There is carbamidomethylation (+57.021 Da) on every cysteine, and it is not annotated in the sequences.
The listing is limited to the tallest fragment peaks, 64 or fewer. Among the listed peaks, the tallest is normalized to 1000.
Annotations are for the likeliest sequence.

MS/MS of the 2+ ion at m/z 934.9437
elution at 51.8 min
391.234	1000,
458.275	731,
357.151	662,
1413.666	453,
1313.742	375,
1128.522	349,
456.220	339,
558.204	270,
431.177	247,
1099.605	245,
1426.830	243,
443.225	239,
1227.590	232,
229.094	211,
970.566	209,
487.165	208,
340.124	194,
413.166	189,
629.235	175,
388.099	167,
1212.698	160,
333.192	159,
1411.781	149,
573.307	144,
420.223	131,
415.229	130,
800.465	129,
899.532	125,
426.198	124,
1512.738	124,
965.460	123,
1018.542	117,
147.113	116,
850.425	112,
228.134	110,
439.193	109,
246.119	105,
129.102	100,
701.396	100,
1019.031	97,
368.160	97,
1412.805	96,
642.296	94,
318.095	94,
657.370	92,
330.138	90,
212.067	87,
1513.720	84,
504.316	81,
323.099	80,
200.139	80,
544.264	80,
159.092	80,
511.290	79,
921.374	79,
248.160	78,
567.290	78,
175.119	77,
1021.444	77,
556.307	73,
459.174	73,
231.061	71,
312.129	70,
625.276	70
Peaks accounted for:
ion	m/z
y1	147.113
y2	248.160
y7	850.425
y8	965.460
y9	1128.522
y10	1227.590
y11	1413.666
y12	1512.738
b2	229.094
b3	357.151
b4	456.220
b5	642.296
y1-18	129.102
b2-17	212.067
b3-17	340.124
b4-17	439.193
b5-17	625.276
Imm-W	159.092
Interpretation: NNQVWVYDYNDPITK [confident]
Mods: none
Elemental formula: C85H121N21O27
Matched intensity: 32%
Backbone bonds with an ion: 9 of 14
Protein match: Moesin/ezrin/radixin homolog 1 (PSYICH_LOCUS12471, A0A9P0D1A4)
Location: 2070-2084

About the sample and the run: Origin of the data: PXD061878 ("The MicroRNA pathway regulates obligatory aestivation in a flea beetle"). The specimen is from Psylliodes chrysocephalus. Sample conditions: material: whole body, adult females (pool of 4). The enzyme used for digestion was trypsin. Tandem mass spectra were obtained on Q Exactive by means of HCD fragmentation.